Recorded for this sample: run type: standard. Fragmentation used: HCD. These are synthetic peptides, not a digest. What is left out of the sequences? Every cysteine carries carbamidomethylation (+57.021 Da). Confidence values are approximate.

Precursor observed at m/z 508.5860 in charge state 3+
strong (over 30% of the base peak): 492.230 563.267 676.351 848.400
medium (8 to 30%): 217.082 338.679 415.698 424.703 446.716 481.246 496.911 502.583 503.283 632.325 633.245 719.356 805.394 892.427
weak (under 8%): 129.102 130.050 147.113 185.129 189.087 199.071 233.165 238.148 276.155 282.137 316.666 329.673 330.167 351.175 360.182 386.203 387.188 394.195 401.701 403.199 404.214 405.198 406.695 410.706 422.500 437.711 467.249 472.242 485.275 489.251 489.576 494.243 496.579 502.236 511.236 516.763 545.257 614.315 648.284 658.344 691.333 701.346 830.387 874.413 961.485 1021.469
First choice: KSSTVESEIASEEK - firm, 99%
Modified residues: none | Formula: C62H106N16O28 | Theoretical neutral mass: 1522.7362 Da | Precursor neutral mass: 1522.736 Da
Ion assignments:
  129.102 y1-H2O
  147.113 y1
  185.129 int(IA)
  189.087 int(ST)
  199.071 int(ES-H2O)
  217.082 int(ES)
  276.155 y2
  282.137 y5++
  316.666 b6++
  329.673 y6-H2O++
  330.167 y6-NH3++
  338.679 y6++
  351.175 b7-H2O++
  360.182 b7++
  386.203 b4-H2O
  387.188 b4-NH3
  394.195 y7-H2O++
  403.199 y7++
  404.214 b4
  405.198 y3
  415.698 b8-H2O++
  424.703 b8++
  437.711 y8-H2O++
  446.716 y8++
  472.242 b9-H2O++
  481.246 b9++
  485.275 b5-H2O
  492.230 y4
  502.236 y9-H2O++
  502.583 precursor-H2O+++
  503.283 b5
  511.236 y9++
  516.763 b10++
  545.257 y5-H2O
  563.267 y5
  614.315 b6-H2O
  632.325 b6
  658.344 y6-H2O
  676.351 y6
  701.346 b7-H2O
  719.356 b7
  805.394 y7
  830.387 b8-H2O
  848.400 b8
  874.413 y8-H2O
  892.427 y8
  961.485 b9
  1021.469 y9